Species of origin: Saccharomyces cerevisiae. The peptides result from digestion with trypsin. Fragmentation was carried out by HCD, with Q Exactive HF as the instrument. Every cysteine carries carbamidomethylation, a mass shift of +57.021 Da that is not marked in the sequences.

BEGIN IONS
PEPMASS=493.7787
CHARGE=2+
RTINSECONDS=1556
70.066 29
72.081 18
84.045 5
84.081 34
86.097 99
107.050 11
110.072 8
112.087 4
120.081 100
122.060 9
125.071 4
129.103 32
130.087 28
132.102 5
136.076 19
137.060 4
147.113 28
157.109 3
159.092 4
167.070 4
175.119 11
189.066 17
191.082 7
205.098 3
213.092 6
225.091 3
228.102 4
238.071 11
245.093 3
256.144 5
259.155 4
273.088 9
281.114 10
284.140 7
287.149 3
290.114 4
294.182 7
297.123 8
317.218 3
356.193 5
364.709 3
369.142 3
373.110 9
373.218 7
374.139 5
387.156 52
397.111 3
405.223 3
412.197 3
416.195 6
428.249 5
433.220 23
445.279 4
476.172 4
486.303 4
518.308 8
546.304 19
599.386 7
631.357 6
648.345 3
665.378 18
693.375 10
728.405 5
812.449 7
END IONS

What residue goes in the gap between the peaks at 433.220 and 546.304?
The distance between the peaks is 113.084, which fits the residue mass of leucine or isoleucine (L/I), 113.084.

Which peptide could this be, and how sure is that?
RFEIFFK
Match confidence: 95%

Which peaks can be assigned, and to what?
84.045 imm E-H2O; 84.081 imm K-NH3; 86.097 imm L/I; 112.087 imm R-NH3; 120.081 imm F; 129.103 y1-H2O; 130.087 y1-NH3; 147.113 y1; 287.149 b2-NH3; 294.182 y2; 405.223 a3; 416.195 b3-NH3; 433.220 b3; 518.308 a4; 546.304 b4; 665.378 a5; 693.375 b5

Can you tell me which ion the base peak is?
m/z: 120.081 | Ion: imm F | Description: the immonium ion of phenylalanine